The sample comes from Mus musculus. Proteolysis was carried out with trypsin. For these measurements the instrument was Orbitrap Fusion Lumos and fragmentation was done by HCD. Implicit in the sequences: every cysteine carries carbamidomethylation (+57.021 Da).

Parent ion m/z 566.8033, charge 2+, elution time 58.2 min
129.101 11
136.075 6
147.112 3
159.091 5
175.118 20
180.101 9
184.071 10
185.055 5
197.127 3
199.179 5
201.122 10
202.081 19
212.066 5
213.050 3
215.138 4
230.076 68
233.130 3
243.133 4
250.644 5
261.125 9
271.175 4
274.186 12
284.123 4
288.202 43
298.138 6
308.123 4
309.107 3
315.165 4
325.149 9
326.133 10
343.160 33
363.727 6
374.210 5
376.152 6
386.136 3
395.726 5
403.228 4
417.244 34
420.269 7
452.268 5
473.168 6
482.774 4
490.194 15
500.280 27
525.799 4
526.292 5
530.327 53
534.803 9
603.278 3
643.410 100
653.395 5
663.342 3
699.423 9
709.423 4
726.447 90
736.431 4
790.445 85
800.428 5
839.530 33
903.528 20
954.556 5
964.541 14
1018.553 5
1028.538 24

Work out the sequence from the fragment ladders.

For precursor m/z 566.8033 and charge 2+: neutral mass 1131.592 Da.

The y series goes from the C-terminus, and its starting value is water plus a proton (19.018):
y1 175.118: +156.100 = R
y2 288.202: +113.084 = L/I
y3 417.244: +129.042 = possibly E
y4 530.327: +113.083 = L/I
y5 643.410: +113.083 = L/I
y6 790.445: +147.035 = M(+15.99)
y7 903.528: +113.083 = L/I
y8 1018.553: +115.025 = D
Delta mass, final y ion to intact peptide (MH+): 114.05 = N

b ladder as read from the N-terminus, with a proton (1.007) as the base:
b2 230.076: +229.069 = a mass that would fit D + N
b3 343.160: +113.084 = L/I
b4 490.194: +147.034 = M(+15.99)
b5 603.278: +113.084 = L/I

These steps get as far as NDLM(+15.99)LL[129.042]LR, leaving the gaps open. Leu and Ile weigh the same, so both are written L.

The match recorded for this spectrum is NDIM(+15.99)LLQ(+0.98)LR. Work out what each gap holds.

Q(+0.98) weighs 129.043, for the gap of 129.042.
Total: 1131.596 Da calculated, 1131.592 Da from the precursor.

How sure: near certain
Fragment assignments: 643.410: y5, 726.447: y6-CH4SO, 790.445: y6, 230.076: b2, 530.327: y4, 288.202: y2, 417.244: y3, 839.530: y7-CH4SO, 343.160: b3, 903.528: y7, 175.118: y1, 202.081: a2, 490.194: b4, 326.133: b3-NH3, 534.803: precursor-CH4SO++, 261.125: internal IM(+15.99), 325.149: b3-H2O, 420.269: y7-CH4SO++, 363.727: y6-CH4SO++, 376.152: internal DIM(+15.99), 473.168: b4-NH3, 452.268: y7++, 954.556: y8-CH4SO, 1018.553: y8, 395.726: y6++, 374.210: internal IM(+15.99)L, 212.066: b2-H2O, 215.138: internal LQ(+0.98)-CO, 315.165: a3, 243.133: internal LQ(+0.98), 271.175: y2-NH3, 603.278: b5, 213.050: b2-NH3, 233.130: internal IM(+15.99)-CO